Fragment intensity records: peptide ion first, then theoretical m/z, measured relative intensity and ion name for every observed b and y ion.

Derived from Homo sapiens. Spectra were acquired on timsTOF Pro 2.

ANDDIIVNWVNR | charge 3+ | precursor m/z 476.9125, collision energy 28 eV
<peaks>
{289.162, 36%} (y2)
{301.114, 28%} (b3)
{388.230, 49%} (y3)
{416.141, 51%} (b4)
{529.225, 52%} (b5)
{574.310, 87%} (y4)
{642.309, 57%} (b6)
{688.353, 100%} (y5)
{741.378, 25%} (b7)
{787.421, 40%} (y6)
</peaks>

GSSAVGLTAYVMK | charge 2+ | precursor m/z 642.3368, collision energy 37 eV
<peaks>
{232.093, 26%} (b3)
{278.153, 9%} (y2)
{303.130, 3%} (b4)
{377.222, 10%} (y3)
{459.220, 20%} (b6)
{540.285, 28%} (y4)
{611.322, 12%} (y5)
{712.370, 39%} (y6)
{825.454, 14%} (y7)
{882.475, 100%} (y8)
{981.544, 21%} (y9)
{1006.520, 6%} (b11)
{1052.581, 8%} (y10)
</peaks>

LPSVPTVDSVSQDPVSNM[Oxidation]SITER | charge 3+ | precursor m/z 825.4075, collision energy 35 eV
<peaks>
{304.162, 34%} (y2)
{397.245, 38%} (b4)
{405.209, 21%} (y3)
{477.221, 41%} (y8++)
{518.293, 55%} (y4)
{575.282, 100%} (y10++)
{595.345, 17%} (b6)
{605.325, 13%} (y5)
{632.796, 36%} (y11++)
{694.413, 29%} (b7)
{696.825, 56%} (y12++)
{740.341, 32%} (y13++)
{752.361, 36%} (y6)
{809.440, 27%} (b8)
{866.404, 25%} (y7)
{896.472, 25%} (b9)
{953.436, 30%} (y8)
{995.541, 41%} (b10)
{1039.489, 46%} (y19++)
{1052.504, 36%} (y9)
{1082.573, 17%} (b11)
{1132.539, 21%} (y21++)
{1149.557, 17%} (y10)
{1210.631, 33%} (b12)
{1264.584, 17%} (y11)
{1325.658, 27%} (b13)
{1521.780, 20%} (b15)
</peaks>